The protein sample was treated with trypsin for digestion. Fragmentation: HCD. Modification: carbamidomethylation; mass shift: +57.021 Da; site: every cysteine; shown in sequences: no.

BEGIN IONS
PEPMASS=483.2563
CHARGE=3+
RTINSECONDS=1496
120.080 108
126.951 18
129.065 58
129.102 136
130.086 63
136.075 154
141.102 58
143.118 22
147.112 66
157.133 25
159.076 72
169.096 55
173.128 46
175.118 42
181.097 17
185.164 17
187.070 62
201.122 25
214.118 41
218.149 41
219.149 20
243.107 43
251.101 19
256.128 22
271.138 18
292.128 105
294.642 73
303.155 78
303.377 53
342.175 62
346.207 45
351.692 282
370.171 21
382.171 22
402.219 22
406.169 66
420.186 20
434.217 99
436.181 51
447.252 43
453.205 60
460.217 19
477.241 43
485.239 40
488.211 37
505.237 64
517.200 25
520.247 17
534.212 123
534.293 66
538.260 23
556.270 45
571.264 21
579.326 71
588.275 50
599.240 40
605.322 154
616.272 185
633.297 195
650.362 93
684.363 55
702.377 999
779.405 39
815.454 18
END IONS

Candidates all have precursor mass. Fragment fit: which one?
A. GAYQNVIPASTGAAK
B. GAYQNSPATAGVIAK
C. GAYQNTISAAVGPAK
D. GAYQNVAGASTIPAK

Option A. Series b and y, matched ions: 12 for A, 5 for B, 5 for C and 7 for D.

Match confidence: confident
What each peak is: 147.112 (y1) | 218.149 (y2) | 346.207 (y4) | 447.252 (y5) | 605.322 (y7) | 702.377 (y8) | 351.692 (y8^2+) | 815.454 (y9) | 129.065 (b2) | 292.128 (b3) | 420.186 (b4) | 633.297 (b6) | 129.102 (y1-18) | 130.086 (y1-17) | 201.122 (y2-17) | 684.363 (y8-18) | 517.200 (b5-17) | 616.272 (b6-17) | 141.102 (PA-28 internal) | 159.076 (AS internal) | 169.096 (PA internal) | 214.118 (NV internal) | 243.107 (QN internal) | 256.128 (PAS internal) | 342.175 (QNV internal) | 406.169 (YQN internal) | 505.237 (YQNV internal) | 136.075 (imm Y)